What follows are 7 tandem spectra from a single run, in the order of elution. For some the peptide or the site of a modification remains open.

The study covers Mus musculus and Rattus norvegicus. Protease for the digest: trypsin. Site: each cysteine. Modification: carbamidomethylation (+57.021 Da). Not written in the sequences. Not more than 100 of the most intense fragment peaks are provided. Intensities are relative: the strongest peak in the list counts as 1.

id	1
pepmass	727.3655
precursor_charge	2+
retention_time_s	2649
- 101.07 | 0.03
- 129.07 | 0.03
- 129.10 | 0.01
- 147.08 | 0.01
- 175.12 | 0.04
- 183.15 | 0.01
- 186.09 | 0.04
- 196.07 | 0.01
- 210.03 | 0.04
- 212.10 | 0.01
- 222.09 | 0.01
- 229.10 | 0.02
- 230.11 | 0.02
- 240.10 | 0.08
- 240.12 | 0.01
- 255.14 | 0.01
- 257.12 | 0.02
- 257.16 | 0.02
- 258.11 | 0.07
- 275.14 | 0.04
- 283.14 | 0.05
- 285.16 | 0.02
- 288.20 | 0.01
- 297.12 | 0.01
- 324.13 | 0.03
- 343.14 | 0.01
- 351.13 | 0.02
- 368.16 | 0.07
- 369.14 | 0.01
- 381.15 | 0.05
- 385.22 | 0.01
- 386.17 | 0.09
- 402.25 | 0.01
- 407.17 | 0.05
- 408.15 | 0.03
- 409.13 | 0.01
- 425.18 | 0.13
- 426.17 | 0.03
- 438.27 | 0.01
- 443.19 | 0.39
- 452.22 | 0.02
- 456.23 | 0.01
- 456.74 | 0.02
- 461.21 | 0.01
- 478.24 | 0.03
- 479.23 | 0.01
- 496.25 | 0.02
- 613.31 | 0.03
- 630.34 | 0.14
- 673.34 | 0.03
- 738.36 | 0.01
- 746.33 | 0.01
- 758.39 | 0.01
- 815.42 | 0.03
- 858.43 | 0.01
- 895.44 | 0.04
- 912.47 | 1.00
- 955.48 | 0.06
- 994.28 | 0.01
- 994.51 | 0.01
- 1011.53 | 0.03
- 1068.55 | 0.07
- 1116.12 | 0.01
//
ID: (+27.99)-TQQGVPGQPMNLR [high, 90%]
Residues whose order the peaks leave open: T1-Q2, P9-M10
Assignments:
912.47 → y(8)
443.19 → b(4)
630.34 → y(5)
425.18 → b(4)-H2O
386.17 → b(3)
240.10 → b(2)-H2O
368.16 → b(3)-H2O
1068.55 → y(10)
258.11 → b(2)
283.14 → int. PGQ
186.09 → int. QG
175.12 → y(1)
895.44 → y(8)-NH3
426.17 → b(4)-NH3
101.07 → immonium Q
1011.53 → y(9)
613.31 → y(5)-NH3
815.42 → y(7)
257.12 → int. QQ
285.16 → int. QGV
456.74 → y(8)²⁺
230.11 → a(2)
229.10 → int. PM
288.20 → y(2)
369.14 → b(3)-NH3
994.51 → y(9)-NH3
343.14 → int. PMN
758.39 → y(6)
402.25 → y(3)
456.23 → int. PMNL
385.22 → y(3)-NH3

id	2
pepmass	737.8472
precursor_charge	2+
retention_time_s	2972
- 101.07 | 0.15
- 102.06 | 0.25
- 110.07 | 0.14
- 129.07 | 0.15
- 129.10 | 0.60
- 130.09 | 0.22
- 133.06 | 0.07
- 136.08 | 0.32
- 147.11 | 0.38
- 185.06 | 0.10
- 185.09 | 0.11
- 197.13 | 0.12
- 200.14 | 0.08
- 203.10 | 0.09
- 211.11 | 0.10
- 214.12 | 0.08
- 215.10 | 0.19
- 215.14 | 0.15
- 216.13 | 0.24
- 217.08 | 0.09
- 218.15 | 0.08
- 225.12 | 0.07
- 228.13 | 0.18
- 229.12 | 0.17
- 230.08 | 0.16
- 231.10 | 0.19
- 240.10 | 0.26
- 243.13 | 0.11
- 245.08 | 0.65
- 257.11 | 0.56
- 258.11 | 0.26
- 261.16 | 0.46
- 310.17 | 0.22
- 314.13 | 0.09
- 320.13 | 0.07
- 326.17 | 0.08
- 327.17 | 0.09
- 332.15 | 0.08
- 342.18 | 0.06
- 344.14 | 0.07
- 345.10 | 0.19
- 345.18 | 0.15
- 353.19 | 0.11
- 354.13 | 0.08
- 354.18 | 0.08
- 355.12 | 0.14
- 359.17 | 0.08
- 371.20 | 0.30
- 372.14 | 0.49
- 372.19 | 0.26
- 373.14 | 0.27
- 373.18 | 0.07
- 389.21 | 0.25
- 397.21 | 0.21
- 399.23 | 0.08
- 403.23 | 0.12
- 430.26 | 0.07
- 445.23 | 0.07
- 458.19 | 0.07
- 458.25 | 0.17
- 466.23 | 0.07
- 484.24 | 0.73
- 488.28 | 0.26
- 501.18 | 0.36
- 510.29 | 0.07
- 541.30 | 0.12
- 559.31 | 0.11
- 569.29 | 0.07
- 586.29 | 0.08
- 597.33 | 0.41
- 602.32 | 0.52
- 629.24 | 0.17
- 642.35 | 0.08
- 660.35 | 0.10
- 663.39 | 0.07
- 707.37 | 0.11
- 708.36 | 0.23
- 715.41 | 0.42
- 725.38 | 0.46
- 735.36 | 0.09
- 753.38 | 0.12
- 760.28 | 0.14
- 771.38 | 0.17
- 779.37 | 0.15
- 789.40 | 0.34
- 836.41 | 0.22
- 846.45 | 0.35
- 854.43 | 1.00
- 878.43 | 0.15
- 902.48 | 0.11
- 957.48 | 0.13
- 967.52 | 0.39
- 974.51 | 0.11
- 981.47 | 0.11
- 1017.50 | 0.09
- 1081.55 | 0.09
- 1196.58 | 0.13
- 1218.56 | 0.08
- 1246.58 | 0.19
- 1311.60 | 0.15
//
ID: (+27.99)-EVDEQMLNVQNK [high, 85%]
Residues whose order the peaks leave open: E1-V2
Assignments:
129.10 → y(1)-H2O
257.11 → b(2)
602.32 → y(5)
372.14 → b(3)
261.16 → y(2)
715.41 → y(6)
147.11 → y(1)
501.18 → b(4)
846.45 → y(7)
373.14 → int. DEQ
372.19 → y(3)-NH3
488.28 → y(4)
389.21 → y(3)
102.06 → immonium E
130.09 → y(1)-NH3
629.24 → b(5)
229.12 → a(2)
101.07 → immonium Q
355.12 → int. DEQ-H2O
760.28 → b(6)
957.48 → y(8)-NH3
974.51 → y(8)
354.13 → b(3)-H2O
359.17 → int. MLN
1218.56 → y(10)
344.14 → a(3)
342.18 → int. NVQ

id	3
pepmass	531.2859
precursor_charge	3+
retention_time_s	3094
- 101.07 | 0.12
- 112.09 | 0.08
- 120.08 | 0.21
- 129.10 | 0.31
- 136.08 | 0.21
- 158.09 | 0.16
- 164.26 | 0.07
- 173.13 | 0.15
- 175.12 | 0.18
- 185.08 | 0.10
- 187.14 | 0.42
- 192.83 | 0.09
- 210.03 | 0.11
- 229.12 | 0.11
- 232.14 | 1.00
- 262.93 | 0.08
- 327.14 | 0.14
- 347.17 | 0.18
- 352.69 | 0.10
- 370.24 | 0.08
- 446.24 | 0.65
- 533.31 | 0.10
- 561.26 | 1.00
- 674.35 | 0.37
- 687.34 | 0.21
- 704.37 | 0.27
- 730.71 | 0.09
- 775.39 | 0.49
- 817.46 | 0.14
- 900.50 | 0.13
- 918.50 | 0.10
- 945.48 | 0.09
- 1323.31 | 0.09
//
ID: KIQYNGLTLDVDGR [very high, 99%]
Residues whose order the peaks leave open: K1-Q3, N5-G6
Assignments:
561.26 → y(5)
232.14 → y(2)
446.24 → y(4)
775.39 → y(7)
674.35 → y(6)
704.37 → b(6)
136.08 → immonium Y
687.34 → b(6)-NH3
175.12 → y(1)
347.17 → y(3)
158.09 → y(1)-NH3
817.46 → b(7)
101.07 → immonium Q
229.12 → int. LD
918.50 → b(8)
533.31 → b(4)
352.69 → b(6)²⁺
370.24 → b(3)
112.09 → immonium R-NH3

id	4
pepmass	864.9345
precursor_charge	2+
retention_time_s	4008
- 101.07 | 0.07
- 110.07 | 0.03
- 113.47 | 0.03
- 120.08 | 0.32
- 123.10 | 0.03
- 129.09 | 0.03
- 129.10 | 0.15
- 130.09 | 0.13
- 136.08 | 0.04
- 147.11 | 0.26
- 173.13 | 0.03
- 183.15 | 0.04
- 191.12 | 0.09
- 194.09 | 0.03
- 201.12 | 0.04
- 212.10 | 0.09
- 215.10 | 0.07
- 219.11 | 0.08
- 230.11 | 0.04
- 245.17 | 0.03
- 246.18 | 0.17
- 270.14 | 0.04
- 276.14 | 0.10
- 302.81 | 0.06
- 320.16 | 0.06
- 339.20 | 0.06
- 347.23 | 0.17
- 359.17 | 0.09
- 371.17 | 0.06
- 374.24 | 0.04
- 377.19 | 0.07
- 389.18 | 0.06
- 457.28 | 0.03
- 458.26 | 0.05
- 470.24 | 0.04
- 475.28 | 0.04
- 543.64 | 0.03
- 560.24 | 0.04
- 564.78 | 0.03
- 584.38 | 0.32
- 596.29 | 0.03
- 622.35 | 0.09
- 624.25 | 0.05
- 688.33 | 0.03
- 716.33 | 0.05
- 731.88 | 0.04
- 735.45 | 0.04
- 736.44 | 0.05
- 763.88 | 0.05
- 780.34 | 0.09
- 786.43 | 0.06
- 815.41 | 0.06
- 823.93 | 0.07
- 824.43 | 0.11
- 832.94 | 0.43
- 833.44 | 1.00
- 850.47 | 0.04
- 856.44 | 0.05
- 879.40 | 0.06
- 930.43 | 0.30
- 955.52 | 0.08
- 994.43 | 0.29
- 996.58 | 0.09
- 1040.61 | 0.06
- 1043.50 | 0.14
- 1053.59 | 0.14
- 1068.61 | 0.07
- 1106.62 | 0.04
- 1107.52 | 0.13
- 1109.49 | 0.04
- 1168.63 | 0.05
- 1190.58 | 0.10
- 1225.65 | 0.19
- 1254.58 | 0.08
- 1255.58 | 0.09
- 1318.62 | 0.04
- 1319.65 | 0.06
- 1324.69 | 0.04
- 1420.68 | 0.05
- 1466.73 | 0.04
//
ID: (+27.99)-M(+15.99)RYEGVVDIFQTVK [moderate, 75%]
Assignments:
833.44 → y(7)-NH3
832.94 → precursor-CH4SO²⁺
120.08 → immonium F
930.43 → b(8)-CH4SO
994.43 → b(8)
147.11 → y(1)
347.23 → y(3)
246.18 → y(2)
129.10 → y(1)-H2O
1107.52 → b(9)
130.09 → y(1)-NH3
276.14 → int. FQ
1190.58 → b(10)-CH4SO
780.34 → b(6)
212.10 → int. QT-H2O
1255.58 → b(10)+i
622.35 → y(5)
1254.58 → b(10)
215.10 → int. VD
101.07 → immonium Q
815.41 → b(7)-CH4SO
879.40 → b(7)
716.33 → b(6)-CH4SO
856.44 → precursor-NH3²⁺
458.26 → y(4)-NH3
624.25 → b(4)
735.45 → y(6)
201.12 → int. TV
136.08 → immonium Y
850.47 → y(7)
475.28 → y(4)
230.11 → int. QT
173.13 → int. TV-CO
457.28 → y(4)-H2O

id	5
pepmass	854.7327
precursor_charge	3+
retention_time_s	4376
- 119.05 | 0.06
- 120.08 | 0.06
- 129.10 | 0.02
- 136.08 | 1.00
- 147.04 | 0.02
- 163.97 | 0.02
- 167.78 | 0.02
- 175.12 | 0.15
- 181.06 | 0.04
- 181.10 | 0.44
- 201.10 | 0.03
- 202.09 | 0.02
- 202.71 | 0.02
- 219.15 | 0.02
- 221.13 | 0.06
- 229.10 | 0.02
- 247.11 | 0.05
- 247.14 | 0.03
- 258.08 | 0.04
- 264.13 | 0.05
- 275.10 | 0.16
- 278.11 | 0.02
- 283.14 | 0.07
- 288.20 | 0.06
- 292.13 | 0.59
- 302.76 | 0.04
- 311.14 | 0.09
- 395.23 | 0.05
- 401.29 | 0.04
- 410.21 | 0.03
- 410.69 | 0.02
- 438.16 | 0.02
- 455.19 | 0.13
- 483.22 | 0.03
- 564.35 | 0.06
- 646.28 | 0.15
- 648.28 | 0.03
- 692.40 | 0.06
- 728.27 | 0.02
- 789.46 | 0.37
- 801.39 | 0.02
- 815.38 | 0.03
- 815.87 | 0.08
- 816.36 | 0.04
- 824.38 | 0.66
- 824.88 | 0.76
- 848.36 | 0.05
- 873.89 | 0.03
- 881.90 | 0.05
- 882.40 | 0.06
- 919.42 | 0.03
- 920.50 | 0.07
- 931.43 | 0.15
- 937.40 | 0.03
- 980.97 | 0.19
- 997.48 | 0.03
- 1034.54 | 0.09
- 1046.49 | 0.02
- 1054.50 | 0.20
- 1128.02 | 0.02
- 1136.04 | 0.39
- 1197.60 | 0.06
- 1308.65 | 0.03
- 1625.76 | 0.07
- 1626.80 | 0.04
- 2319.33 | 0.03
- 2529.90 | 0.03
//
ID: YQYFVVDPMAEYNMPQYILR, carrying a sodium ion in place of a proton (+21.982 Da) at an undetermined site [high, 90%]
Assignments:
136.08 → immonium Y
292.13 → b(2)
1136.04 → y(18)²⁺
789.46 → y(6)
1054.50 → y(17)²⁺
980.97 → y(16)²⁺
275.10 → b(2)-NH3
175.12 → y(1)
931.43 → y(15)²⁺
455.19 → b(3)
311.14 → int. YF
1034.54 → y(8)
920.50 → y(7)
1625.76 → y(13)
283.14 → int. YF-CO
1197.60 → y(9)
692.40 → y(5)
120.08 → immonium F
882.40 → y(14)²⁺+i
288.20 → y(2)
564.35 → y(4)
264.13 → a(2)
881.90 → y(14)²⁺
395.23 → y(6)²⁺
401.29 → y(3)
483.22 → int. FVVD(+21.98)
937.40 → b(7)
410.21 → int. YFV
201.10 → int. PM-CO
247.14 → int. FV
1308.65 → y(10)-H2O
219.15 → int. FV-CO
278.11 → int. YN
438.16 → b(3)-NH3
229.10 → int. PM

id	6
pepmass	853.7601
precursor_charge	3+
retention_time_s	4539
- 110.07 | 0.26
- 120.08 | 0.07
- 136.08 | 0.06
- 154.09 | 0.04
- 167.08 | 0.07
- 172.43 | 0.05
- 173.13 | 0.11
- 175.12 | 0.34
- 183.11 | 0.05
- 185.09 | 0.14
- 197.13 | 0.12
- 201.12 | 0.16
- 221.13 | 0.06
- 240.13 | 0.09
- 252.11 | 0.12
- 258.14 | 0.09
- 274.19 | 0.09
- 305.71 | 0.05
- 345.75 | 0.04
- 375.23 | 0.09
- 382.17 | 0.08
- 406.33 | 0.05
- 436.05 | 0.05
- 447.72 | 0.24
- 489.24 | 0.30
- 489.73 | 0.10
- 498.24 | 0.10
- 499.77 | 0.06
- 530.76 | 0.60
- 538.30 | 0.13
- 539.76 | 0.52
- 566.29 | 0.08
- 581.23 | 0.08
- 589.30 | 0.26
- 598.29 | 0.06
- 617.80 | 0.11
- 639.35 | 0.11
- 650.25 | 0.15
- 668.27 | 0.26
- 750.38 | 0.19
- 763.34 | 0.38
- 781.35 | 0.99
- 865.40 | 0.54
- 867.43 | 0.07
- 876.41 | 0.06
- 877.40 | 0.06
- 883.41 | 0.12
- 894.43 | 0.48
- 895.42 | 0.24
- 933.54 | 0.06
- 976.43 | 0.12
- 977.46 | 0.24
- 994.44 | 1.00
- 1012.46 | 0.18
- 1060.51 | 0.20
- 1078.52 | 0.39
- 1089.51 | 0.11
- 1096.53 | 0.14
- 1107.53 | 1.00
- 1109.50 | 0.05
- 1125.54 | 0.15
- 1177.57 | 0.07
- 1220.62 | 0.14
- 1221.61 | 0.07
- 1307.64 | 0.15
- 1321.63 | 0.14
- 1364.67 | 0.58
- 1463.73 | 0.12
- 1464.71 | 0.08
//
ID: HNVDDSLLTTVGSLLEDE(-18.01)TYTVR [low, 60%]; alternatively HNVDDSLLTTVGSLLED(-18.01)ETYTVR [very low, 15%]; alternatively HNVDDSLLTTVGSLLEDET(-18.01)YTVR [very low, 10%]
Assignments under the best match:
1107.53 → y(9)
994.44 → y(8)
781.35 → b(7)
1364.67 → y(12)
865.40 → y(7)
539.76 → b(10)-H2O²⁺
894.43 → b(8)
1078.52 → b(10)-H2O
763.34 → b(7)-H2O
175.12 → y(1)
489.24 → b(9)-H2O²⁺
589.30 → b(11)-H2O²⁺
668.27 → b(6)
110.07 → immonium H
977.46 → b(9)-H2O
447.72 → b(8)²⁺
750.38 → y(6)
201.12 → int. SL
1307.64 → y(11)
650.25 → b(6)-H2O
1321.63 → b(13)-H2O
1220.62 → y(10)
1096.53 → b(10)
538.30 → y(4)
1463.73 → y(13)
252.11 → b(2)
976.43 → y(8)-H2O
639.35 → y(5)
617.80 → b(12)-H2O²⁺
1089.51 → y(9)-H2O
173.13 → int. SL-CO
489.73 → b(9)-NH3²⁺
498.24 → b(9)²⁺
375.23 → y(3)
274.19 → y(2)
258.14 → int. TVG
240.13 → int. TVG-H2O
581.23 → b(5)
382.17 → b(7)-H2O²⁺
1177.57 → b(11)-H2O
876.41 → b(8)-H2O
136.08 → immonium Y
877.40 → b(8)-NH3
183.11 → int. SL-H2O

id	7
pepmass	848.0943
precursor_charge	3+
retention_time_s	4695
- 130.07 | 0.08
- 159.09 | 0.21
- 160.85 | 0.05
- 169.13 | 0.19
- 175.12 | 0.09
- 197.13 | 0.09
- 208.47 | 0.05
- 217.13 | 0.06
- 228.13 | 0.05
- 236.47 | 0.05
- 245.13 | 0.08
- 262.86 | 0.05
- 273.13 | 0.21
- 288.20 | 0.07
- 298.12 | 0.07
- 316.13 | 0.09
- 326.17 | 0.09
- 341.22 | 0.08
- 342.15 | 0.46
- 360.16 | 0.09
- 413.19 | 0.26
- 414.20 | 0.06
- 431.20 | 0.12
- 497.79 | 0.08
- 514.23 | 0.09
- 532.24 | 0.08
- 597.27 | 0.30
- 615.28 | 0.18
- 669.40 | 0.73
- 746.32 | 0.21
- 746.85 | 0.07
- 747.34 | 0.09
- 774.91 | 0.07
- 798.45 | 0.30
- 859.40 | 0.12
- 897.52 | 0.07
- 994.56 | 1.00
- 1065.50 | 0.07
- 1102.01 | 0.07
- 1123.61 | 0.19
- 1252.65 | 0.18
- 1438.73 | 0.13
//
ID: (+27.99)-MLSATTMIVQWEEPVEPNGLIR [high, 85%]
Residues whose order the peaks leave open: M1-L2, T6-Q10, P17-L20
Assignments:
994.56 → y(9)
669.40 → y(6)
342.15 → b(3)-H2O
798.45 → y(7)
413.19 → b(4)-H2O
273.13 → b(2)
159.09 → immonium W
746.32 → b(7)-H2O
1123.61 → y(10)
169.13 → int. PV-CO
615.28 → b(6)-H2O
1252.65 → y(11)
1438.73 → y(12)
431.20 → b(4)
859.40 → b(8)-H2O
197.13 → int. PV
175.12 → y(1)
316.13 → int. WE
514.23 → b(5)-H2O
326.17 → int. EPV
360.16 → b(3)
341.22 → int. IVQ
497.79 → y(9)²⁺
532.24 → b(5)
245.13 → a(2)
897.52 → y(8)
288.20 → y(2)
298.12 → int. WE-H2O
228.13 → int. VQ